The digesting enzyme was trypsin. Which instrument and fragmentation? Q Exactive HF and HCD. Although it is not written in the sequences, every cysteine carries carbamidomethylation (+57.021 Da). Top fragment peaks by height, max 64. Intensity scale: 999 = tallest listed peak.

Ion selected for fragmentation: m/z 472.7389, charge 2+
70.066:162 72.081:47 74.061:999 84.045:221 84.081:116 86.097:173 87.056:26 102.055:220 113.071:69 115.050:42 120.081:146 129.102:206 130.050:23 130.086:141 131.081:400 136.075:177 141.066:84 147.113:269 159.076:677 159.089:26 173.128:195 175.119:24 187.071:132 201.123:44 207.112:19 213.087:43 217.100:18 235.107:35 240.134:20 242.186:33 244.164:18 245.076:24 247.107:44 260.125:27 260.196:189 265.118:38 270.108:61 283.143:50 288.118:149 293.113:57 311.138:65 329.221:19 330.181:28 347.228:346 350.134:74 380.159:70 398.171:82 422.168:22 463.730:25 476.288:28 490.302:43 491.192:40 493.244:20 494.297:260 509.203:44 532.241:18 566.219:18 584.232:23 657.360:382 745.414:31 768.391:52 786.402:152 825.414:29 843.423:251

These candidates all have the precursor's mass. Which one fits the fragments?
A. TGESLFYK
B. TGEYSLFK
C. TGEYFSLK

Option C. Match counts for b and y ions: 6 for A, 7 for B and 9 for C.

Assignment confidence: near certain
Fragment matches:
74.061,a1
84.045,immonium E-H2O
84.081,immonium K-NH3
86.097,immonium L/I
102.055,immonium E
120.081,immonium F
129.102,y1-H2O
130.086,y1-NH3
131.081,a2
136.075,immonium Y
141.066,b2-H2O
147.113,y1
159.076,b2
173.128,SL-CO internal
187.071,GE internal
201.123,SL internal
207.112,FS-CO internal
235.107,FS internal
242.186,y2-H2O
260.125,a3
260.196,y2
265.118,EY-CO internal
270.108,b3-H2O
283.143,YF-CO internal
288.118,b3
293.113,EY internal
311.138,YF internal
329.221,y3-H2O
347.228,y3
350.134,GEY internal
380.159,YFS-H2O internal
398.171,YFS internal
463.730,precursor-H2O^2
476.288,y4-H2O
494.297,y4
657.360,y5
768.391,y6-H2O
786.402,y6
825.414,y7-H2O
843.423,y7